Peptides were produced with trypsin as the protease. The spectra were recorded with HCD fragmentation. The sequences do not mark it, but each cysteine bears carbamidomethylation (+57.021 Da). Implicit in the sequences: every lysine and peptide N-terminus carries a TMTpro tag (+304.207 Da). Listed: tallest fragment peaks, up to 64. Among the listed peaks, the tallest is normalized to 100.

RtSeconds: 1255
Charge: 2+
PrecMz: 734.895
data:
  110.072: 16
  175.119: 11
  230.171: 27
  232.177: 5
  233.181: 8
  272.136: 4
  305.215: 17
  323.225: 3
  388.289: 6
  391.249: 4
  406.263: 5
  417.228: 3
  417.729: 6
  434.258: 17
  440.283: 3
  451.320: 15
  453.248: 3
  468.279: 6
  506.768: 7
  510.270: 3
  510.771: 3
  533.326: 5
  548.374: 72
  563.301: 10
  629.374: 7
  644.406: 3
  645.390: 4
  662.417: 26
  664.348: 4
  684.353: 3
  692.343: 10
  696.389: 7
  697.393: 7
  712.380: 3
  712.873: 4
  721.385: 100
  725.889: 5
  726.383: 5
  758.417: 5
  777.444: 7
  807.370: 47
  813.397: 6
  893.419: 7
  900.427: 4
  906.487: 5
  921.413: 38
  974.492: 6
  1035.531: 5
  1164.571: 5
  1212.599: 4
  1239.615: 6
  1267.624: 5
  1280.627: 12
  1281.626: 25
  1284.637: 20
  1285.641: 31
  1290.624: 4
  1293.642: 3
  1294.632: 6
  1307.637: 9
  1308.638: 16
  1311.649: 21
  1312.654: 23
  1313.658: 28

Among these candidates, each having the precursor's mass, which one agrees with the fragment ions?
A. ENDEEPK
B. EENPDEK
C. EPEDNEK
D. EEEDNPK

The answer is D. Totals of matched b and y ions: 5 for A, 5 for B, 3 for C and 11 for D.

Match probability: 99%
Peaks accounted for: whole tag = 305.215, a1 = 406.263, b1 = 434.258, y1 = 451.320, y2 = 548.374, b2 = 563.301, y3-H2O = 644.406, y3-NH3 = 645.390, y3 = 662.417, a3 = 664.348, b3 = 692.343, precursor-H2O²⁺ = 725.889, precursor-NH3²⁺ = 726.383, y4 = 777.444, b4 = 807.370, a5 = 893.419, y5 = 906.487, b5 = 921.413, y6 = 1035.531